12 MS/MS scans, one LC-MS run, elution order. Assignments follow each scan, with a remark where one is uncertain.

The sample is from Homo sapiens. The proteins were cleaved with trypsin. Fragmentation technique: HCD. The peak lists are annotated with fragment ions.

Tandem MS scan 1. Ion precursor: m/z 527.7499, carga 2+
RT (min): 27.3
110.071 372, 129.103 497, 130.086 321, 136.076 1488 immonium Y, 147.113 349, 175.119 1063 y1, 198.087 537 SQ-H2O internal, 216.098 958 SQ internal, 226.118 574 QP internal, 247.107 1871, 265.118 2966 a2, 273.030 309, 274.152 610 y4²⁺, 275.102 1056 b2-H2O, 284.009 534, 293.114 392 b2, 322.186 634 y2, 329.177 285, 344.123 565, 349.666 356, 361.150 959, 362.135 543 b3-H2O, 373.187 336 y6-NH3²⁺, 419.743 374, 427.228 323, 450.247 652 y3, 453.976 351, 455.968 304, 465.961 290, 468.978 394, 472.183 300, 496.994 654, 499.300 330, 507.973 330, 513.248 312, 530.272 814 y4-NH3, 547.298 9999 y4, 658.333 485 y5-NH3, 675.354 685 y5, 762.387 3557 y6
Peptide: Q[Deamidated]YSQPQFR
Conf.: 99%
Backbone bonds with an ion: 6 of 7 | Protein: Tissue-type plasminogen activator (PLAT, P00750)

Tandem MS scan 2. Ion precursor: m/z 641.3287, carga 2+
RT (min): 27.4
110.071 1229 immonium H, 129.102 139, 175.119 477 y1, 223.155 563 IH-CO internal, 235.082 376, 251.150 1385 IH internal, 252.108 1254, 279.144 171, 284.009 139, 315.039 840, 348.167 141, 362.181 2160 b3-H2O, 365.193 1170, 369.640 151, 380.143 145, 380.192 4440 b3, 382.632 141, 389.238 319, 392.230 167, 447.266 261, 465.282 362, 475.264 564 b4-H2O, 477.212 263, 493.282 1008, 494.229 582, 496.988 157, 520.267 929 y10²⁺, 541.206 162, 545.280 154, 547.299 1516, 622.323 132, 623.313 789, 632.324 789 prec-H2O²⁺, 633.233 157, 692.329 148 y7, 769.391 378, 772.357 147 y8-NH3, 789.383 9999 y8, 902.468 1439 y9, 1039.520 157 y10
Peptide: Q[Deamidated]IHLPAQSGSSR
Conf.: 90%
Backbone bonds with an ion: 5 of 11 | Protein: Mitochondrial tRNA methylthiotransferase CDK5RAP1 (CDK5RAP1, Q96SZ6)

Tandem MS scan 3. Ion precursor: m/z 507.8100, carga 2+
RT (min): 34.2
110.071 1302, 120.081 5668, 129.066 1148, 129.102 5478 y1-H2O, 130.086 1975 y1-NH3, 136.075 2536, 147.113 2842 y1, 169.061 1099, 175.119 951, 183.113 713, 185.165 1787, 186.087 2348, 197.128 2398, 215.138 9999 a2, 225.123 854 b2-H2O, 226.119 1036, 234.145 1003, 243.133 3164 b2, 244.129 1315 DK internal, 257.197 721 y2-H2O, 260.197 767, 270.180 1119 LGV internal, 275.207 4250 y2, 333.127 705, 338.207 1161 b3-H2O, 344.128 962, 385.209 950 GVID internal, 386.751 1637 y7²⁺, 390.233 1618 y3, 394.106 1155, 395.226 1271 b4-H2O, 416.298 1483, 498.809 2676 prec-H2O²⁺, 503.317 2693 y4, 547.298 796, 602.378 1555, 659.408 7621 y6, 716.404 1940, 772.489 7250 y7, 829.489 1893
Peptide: Q[Deamidated]ILGVIDKK
Conf.: 99%
Backbone bonds with an ion: 6 of 8 | Protein: Caprin-1 (CAPRIN1, Q14444)

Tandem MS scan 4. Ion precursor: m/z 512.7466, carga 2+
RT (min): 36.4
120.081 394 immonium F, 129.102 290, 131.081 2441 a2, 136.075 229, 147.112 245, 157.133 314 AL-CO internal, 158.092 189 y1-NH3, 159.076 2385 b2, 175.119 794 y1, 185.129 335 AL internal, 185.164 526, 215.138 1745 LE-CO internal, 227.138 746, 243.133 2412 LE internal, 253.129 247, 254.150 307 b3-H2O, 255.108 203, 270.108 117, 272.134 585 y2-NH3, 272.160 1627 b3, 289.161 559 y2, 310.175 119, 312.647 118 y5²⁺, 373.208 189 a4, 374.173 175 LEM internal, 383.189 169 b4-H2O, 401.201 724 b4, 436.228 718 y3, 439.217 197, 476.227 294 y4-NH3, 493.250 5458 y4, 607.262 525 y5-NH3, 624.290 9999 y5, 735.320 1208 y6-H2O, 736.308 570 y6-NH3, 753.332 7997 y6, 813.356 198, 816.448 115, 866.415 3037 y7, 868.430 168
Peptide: SALEMGFNR
Conf.: 99%
Backbone bonds with an ion: 7 of 8 | Protein: Baculoviral IAP repeat-containing protein 2 (BIRC2, Q13490)

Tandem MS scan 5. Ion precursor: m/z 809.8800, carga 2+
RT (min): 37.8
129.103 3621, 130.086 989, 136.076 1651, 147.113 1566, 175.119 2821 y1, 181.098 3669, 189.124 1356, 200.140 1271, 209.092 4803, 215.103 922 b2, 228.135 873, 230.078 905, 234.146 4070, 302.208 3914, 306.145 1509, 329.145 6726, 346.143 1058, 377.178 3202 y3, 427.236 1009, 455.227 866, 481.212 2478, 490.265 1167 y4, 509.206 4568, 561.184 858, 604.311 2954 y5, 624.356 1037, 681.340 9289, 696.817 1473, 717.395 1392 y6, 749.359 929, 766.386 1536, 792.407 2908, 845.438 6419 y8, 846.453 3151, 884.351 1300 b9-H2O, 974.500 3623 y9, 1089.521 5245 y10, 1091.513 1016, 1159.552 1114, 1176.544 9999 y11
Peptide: VDN[Deamidated]LSDEGALNISDR
Conf.: 65%
Not ruled out: VDNLSDEGALNISDR isolated at M+1, probability 35%
Protein: Protein transport protein Sec24A (SEC24A, O95486)

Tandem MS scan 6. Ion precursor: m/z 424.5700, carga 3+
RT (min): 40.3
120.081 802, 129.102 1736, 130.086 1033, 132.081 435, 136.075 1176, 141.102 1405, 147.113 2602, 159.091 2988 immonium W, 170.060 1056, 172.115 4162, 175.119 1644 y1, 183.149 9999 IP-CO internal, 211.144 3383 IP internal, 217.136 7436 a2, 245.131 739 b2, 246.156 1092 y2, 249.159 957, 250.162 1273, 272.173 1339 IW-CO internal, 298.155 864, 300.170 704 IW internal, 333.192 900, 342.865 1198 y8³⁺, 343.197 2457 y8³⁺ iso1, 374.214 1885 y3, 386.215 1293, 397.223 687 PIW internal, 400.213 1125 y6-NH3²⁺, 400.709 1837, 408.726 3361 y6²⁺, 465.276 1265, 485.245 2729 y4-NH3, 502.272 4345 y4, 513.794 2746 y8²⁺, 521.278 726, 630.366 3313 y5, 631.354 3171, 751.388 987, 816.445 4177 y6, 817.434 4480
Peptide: MIPIWKQQAR isolated at M+1
Conf.: 90%
Backbone bonds with an ion: 7 of 9 | Protein: Protein N-terminal glutamine amidohydrolase (NTAQ1, Q96HA8)

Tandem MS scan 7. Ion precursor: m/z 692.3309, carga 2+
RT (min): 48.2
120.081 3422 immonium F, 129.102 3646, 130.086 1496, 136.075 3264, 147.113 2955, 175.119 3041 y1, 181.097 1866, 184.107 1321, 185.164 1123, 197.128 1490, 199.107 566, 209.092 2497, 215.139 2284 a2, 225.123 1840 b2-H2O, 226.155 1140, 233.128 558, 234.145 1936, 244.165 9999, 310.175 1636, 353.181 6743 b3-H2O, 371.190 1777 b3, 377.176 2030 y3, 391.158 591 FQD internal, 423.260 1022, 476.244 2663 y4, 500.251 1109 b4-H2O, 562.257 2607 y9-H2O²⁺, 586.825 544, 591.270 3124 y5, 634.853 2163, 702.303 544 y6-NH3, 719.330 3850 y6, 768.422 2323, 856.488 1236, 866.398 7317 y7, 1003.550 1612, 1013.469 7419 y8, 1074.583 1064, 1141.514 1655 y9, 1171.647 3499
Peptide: Q[Deamidated]LQFFQDVSDR
Conf.: 99%
Backbone bonds with an ion: 8 of 10 | Protein: Serine/threonine-protein kinase/endoribonuclease IRE1 (ERN1, O75460)

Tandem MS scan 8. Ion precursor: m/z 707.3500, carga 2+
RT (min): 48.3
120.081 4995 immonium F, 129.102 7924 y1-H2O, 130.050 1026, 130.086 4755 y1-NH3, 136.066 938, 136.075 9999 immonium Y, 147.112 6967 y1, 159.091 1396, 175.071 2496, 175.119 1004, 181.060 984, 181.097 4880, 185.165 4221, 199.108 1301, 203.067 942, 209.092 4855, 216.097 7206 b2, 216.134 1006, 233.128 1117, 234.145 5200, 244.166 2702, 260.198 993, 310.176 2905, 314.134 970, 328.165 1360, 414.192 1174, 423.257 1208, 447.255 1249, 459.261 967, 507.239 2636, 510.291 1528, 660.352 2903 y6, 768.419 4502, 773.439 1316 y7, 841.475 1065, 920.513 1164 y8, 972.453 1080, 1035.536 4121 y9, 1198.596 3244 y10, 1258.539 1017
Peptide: SQYN[Deamidated]FIADVVEK
Conf.: 99%
Backbone bonds with an ion: 6 of 11 | Protein: Serine protease HTRA2, mitochondrial (HTRA2, O43464)

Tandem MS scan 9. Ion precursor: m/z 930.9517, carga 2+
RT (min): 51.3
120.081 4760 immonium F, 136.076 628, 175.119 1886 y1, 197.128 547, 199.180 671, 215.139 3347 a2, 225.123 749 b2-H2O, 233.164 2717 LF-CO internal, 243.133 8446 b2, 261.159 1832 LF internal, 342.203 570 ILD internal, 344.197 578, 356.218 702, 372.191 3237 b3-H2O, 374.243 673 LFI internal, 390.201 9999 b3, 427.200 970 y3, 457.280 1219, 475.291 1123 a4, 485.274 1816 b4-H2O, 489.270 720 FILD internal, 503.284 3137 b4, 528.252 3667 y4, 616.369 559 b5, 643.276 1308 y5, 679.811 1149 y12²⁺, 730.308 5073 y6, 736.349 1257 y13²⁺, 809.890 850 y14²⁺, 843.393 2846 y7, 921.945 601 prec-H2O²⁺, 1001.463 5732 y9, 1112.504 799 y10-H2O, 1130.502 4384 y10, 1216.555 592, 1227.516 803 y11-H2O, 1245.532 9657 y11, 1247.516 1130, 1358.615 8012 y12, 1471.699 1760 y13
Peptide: ELFILDEASLSDTHDR
Conf.: 99%
Backbone bonds with an ion: 12 of 15 | Protein: DNA repair and recombination protein RAD54-like (RAD54L, Q92698)

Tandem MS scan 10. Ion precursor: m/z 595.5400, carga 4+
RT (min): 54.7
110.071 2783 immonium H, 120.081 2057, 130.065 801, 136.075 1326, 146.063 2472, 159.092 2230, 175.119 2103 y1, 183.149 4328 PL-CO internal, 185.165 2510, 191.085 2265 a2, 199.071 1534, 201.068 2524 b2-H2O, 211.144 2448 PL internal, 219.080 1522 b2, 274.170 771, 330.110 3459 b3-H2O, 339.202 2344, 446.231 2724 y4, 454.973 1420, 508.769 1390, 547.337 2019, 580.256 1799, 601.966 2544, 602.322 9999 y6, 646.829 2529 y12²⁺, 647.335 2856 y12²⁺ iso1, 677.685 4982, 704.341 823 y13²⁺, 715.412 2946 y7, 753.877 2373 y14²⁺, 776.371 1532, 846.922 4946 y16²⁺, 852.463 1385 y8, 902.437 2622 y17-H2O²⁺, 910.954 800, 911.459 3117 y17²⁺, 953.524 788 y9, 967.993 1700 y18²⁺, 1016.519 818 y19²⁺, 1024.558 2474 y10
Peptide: MSEPLQ[Deamidated]SVVDHMATHLGVSPSR
Conf.: 98%
Backbone bonds with an ion: 15 of 21 | Protein: NFATC2-interacting protein (NFATC2IP, Q8NCF5)

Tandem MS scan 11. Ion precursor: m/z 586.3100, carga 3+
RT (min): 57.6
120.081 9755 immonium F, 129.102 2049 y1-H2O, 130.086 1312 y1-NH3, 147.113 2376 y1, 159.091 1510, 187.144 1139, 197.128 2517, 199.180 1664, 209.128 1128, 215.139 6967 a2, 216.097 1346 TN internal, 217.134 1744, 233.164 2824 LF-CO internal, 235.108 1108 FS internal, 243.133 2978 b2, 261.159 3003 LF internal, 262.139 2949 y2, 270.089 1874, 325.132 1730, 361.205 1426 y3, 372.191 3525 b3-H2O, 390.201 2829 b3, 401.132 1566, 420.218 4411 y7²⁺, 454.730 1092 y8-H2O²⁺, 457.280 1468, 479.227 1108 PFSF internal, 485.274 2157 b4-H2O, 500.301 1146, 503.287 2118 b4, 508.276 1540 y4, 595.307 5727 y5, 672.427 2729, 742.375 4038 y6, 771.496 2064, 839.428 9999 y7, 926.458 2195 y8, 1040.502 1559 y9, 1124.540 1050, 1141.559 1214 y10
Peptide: Q[Deamidated]LFLITNSPFSFVDK
Conf.: 99%
Backbone bonds with an ion: 13 of 14 | Protein: 5'-nucleotidase domain-containing protein 2 (NT5DC2, Q9H857)

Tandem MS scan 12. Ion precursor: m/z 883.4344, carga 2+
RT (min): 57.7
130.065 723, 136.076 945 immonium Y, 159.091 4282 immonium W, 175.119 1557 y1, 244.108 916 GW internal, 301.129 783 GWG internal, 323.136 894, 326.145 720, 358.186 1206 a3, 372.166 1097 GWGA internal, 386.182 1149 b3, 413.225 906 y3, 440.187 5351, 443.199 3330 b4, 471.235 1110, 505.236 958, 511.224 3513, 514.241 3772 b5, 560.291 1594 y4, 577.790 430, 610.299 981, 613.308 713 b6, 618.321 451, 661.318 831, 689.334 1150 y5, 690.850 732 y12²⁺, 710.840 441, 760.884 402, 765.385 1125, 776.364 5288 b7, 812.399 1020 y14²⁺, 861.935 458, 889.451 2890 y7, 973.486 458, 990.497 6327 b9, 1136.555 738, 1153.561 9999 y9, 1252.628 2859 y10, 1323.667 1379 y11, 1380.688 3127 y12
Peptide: [Carbamyl]-VGWGAVYTLSEFTHR
Conf.: 99%
Backbone bonds with an ion: 12 of 14 | Protein: Protein N-terminal glutamine amidohydrolase (NTAQ1, Q96HA8)